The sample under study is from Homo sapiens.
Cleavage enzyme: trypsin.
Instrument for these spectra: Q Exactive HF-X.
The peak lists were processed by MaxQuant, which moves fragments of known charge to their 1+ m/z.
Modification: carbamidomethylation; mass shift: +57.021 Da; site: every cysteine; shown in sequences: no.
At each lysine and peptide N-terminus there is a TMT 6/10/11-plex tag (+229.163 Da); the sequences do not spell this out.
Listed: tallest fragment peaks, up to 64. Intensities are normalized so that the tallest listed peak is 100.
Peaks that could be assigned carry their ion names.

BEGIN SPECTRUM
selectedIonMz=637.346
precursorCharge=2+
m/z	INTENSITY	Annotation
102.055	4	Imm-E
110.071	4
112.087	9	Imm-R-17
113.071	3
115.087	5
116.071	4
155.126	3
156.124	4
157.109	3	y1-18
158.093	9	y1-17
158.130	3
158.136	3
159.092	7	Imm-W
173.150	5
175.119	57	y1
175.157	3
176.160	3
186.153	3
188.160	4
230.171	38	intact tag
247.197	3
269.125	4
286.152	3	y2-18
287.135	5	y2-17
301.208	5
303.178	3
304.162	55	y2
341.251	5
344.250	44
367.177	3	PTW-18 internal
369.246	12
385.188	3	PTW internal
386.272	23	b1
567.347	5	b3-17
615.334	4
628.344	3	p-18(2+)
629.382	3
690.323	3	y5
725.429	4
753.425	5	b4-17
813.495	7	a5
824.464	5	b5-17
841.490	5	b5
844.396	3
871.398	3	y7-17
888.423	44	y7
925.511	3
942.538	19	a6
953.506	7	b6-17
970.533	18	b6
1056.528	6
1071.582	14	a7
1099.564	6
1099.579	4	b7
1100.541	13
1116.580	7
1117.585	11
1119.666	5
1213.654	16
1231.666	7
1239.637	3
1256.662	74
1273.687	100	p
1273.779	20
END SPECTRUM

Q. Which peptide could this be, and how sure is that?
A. RPTWAEER [99%]

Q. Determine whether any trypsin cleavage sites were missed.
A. None present.

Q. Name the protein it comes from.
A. Protein LSM14 homolog A (LSM14A, Q8ND56), residues 382 to 389.

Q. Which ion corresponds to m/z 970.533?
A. Identity of m/z 970.533: b6 - the first 6 residues (RPTWAE), charge 1+.